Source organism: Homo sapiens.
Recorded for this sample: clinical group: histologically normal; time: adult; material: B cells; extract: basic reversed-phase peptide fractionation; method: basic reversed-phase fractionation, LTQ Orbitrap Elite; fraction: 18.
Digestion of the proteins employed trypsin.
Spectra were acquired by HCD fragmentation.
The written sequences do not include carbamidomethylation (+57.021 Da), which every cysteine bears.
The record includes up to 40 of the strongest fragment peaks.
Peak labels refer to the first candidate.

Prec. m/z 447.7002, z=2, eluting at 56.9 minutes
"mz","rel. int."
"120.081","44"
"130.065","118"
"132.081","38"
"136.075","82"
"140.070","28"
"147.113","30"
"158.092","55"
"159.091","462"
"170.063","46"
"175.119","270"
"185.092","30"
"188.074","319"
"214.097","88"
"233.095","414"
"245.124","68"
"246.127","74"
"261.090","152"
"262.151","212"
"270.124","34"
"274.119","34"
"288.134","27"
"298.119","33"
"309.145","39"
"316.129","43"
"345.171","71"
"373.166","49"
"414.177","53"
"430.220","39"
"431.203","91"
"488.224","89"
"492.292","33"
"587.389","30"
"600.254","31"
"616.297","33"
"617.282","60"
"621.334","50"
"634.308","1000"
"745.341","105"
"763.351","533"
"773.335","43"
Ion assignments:
ion	m/z
y1	175.12
y2	262.15
y4	634.31
y5	763.35
b2	261.09
y1-NH3	158.09
y2-NH3	245.12
y3-H2O	430.22
y3-NH3	431.20
y4-H2O	616.30
y4-NH3	617.28
y4-NH3^2+	309.15
y5-H2O	745.34
a2	233.10
int(WS)	274.12
int(EW-CO)	288.13
int(EW-H2O)	298.12
int(EW)	316.13
int(WW-CO)	345.17
int(WW)	373.17
immonium W	159.09
Assignment: MEWWSR
Estimated confidence: 0.95
Could also be: none close
Modified residues: none | Cleavages seen: 4 of 5 | Measured neutral mass: 893.386 Da | Residues whose order the peaks leave open: none